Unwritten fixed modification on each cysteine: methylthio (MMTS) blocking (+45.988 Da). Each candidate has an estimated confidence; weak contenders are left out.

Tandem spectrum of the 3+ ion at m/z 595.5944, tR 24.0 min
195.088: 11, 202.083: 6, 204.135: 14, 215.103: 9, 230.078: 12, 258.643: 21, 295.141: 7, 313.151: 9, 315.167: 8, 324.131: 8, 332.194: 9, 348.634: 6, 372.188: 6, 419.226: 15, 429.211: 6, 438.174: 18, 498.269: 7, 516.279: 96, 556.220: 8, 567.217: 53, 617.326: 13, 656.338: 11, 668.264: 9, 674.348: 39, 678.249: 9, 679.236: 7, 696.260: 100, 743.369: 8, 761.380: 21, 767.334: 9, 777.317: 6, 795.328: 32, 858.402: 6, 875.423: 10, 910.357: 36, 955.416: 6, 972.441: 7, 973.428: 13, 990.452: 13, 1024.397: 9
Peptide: HGENEEVDNSGTPSQGK, firm
Molecular formula: C70H109N23O32; Precursor mass error: +0.3 ppm; Explained intensity: 99%; Precursor neutral mass: 1783.761 Da; Order taken from the database: H1-G2, G16-K17
Fragment ions: b(6) (696.260); y(5) (516.279); b(5) (567.217); y(7) (674.348); b(8) (910.357); b(7) (795.328); y(8) (761.380); y(5)++ (258.643); b(4) (438.174); y(4) (419.226); y(2) (204.135); y(6) (617.326); y(10)-NH3 (973.428); y(10) (990.452); DN internal (230.078); y(7)-H2O (656.338); b(2) (195.088); y(9) (875.423); VD internal (215.103); a(6) (668.264); y(3) (332.194); b(9) (1024.397); b(6)-H2O (678.249); a(7) (767.334); PSQ internal (313.151); y(8)-H2O (743.369); y(3)-NH3 (315.167); b(3) (324.131); b(10)++ (556.220); b(6)-NH3 (679.236); y(5)-H2O (498.269); y(10)-H2O (972.441); PSQ-H2O internal (295.141); b(6)++ (348.634); y(9)-NH3 (858.402); NS internal (202.083); y(8)-H2O++ (372.188); y(9)-H2O++ (429.211); b(7)-H2O (777.317)

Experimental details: Sample: Arabidopsis thaliana. Proteolysis: trypsin. Note that the data were acquired on Orbitrap Exploris 480 with HCD fragmentation.